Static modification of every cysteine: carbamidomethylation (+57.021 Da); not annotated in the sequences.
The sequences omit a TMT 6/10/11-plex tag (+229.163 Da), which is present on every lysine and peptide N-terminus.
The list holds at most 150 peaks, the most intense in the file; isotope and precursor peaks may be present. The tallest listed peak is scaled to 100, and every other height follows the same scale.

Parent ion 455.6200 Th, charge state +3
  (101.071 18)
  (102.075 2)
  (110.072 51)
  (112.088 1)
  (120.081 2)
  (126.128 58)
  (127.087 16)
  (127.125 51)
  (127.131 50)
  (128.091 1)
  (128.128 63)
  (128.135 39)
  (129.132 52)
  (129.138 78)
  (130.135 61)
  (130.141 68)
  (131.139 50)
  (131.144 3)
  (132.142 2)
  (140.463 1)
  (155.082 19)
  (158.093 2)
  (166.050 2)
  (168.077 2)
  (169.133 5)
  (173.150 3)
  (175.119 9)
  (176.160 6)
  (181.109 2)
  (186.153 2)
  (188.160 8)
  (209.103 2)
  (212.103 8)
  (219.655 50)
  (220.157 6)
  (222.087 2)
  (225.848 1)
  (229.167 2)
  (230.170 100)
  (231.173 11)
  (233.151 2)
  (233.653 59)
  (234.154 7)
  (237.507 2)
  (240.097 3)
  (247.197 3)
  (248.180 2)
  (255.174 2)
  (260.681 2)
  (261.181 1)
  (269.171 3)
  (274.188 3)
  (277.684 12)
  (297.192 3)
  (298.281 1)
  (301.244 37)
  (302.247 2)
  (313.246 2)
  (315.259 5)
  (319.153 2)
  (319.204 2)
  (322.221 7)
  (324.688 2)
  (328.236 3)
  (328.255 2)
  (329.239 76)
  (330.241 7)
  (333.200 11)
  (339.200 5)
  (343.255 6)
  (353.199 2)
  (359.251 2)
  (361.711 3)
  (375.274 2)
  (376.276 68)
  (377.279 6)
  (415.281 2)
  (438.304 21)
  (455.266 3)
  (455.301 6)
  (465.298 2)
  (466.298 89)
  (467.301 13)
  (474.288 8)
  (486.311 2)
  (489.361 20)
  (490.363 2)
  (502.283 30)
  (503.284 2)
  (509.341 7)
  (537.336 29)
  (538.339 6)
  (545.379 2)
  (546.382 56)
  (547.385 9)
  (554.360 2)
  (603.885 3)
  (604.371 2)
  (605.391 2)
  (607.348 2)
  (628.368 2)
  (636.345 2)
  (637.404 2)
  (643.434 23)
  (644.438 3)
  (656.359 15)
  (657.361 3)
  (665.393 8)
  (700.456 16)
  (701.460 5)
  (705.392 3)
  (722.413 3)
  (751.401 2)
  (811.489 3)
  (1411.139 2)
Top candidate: VHAQGPGLK (confident)
Calculated mass: 1363.8342 Da; Intensity explained: 84%; Bond coverage: 8 of 8; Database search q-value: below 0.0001; Species: Mus musculus
Annotation:
376.276: y1+ +K
489.361: y2+ +L
546.382: y3+ +G
643.434: y4+ +P
322.221: y4++
700.456: y5+ +G
329.239: b1+ +V
466.298: b2+ +H
233.653: b2++
537.336: b3+ +A
269.171: b3++
665.393: b4+ +Q
333.200: b4++
722.413: b5+ +G
361.711: b5++
359.251: y1-NH3+
811.489: y6-NH3+
324.688: b4-NH3++
705.392: b5-NH3+
353.199: b5-NH3++
301.244: a1+
438.304: a2+
509.341: a3+
127.087: int(GP-CO)
155.082: int(GP)
181.109: int(HA-CO)
209.103: int(HA)
212.103: int(GPG)
101.071: imm(Q)
110.072: imm(H)
230.170: whole tag
126.128: reporter
127.125: reporter
127.131: reporter
128.128: reporter
128.135: reporter
129.132: reporter
129.138: reporter
130.135: reporter
130.141: reporter
131.139: reporter
131.144: reporter
102.075: imm(Q) iso1
128.091: int(GP-CO) iso1
132.142: reporter iso1
231.173: whole tag iso1
234.154: b2++ iso1
302.247: a1+ iso1
330.241: b1+ iso1
377.279: y1+ iso1
467.301: b2+ iso1
490.363: y2+ iso1
538.339: b3+ iso1
547.385: y3+ iso1
644.438: y4+ iso1
701.460: y5+ iso1

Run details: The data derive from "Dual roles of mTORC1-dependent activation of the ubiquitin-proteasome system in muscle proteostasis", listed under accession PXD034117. Organism: Mus musculus. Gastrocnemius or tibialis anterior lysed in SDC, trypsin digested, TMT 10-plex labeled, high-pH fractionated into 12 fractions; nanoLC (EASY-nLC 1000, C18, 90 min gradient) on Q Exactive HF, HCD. Sample details: material: skeletal muscle. The proteins had been digested by trypsin. The data come from Q Exactive HF.